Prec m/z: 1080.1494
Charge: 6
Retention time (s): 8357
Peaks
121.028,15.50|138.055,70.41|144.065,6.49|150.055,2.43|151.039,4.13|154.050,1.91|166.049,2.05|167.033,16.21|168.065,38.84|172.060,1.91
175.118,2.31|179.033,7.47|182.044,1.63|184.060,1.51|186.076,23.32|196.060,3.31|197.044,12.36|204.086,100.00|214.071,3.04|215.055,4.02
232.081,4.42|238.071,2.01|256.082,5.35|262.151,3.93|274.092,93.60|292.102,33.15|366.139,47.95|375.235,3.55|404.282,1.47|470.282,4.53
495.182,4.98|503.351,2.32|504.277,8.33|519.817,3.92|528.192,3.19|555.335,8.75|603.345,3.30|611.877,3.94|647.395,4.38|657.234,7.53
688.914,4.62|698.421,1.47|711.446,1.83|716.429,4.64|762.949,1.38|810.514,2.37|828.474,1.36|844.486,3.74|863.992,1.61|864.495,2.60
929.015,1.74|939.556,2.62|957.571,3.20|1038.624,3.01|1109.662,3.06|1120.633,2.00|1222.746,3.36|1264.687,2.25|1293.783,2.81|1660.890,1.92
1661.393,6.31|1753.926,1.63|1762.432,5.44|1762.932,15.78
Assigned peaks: 175.118 is y1, 262.151 is y2, 375.235 is y3, 504.277 is y4, 603.345 is y5, 716.429 is y6, 844.486 is y7, 957.571 is y8, 1120.633 is y9, 1264.687 is y11, 404.282 is b1, 503.351 is b2, 711.446 is b4, 810.514 is b5, 939.556 is b6, 470.282 is b6^2, 1038.624 is b7, 519.817 is b7^2, 1109.662 is b8, 555.335 is b8^2, 1222.746 is b9, 611.877 is b9^2, 1293.783 is b10, 647.395 is b10^2, 828.474 is b13^2, 863.992 is b14^2, 698.421 is y6-H2O, 688.914 is b11-H2O^2, 138.055 is oxonium HexNAc fragment, 144.065 is oxonium HexNAc fragment, 168.065 is oxonium HexNAc-2H2O, 186.076 is oxonium HexNAc-H2O, 204.086 is oxonium HexNAc, 274.092 is oxonium NeuAc-H2O, 292.102 is oxonium NeuAc, 366.139 is oxonium HexHexNAc, 528.192 is oxonium Hex2HexNAc, 657.234 is oxonium HexHexNAcNeuAc, 1660.890 is Y0^2, 1762.432 is Y1^2, 864.495 is b14^2 iso1, 1661.393 is Y0^2 iso1, 1762.932 is Y1^2 iso1
Matches: {"(+304.21)-VVHAVEVALATFNAESNGSYLQLVEISR plus an N-glycan near 3155 Da; its composition is open": "high"}
Observed mass: 6474.853 Da

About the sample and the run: The sample derives from Homo sapiens. Sample conditions: strain: SW1990; material: pancreatic cancer cells. The protein sample was treated with trypsin for digestion. The spectra come from Orbitrap Exploris 480, and fragmentation was by HCD.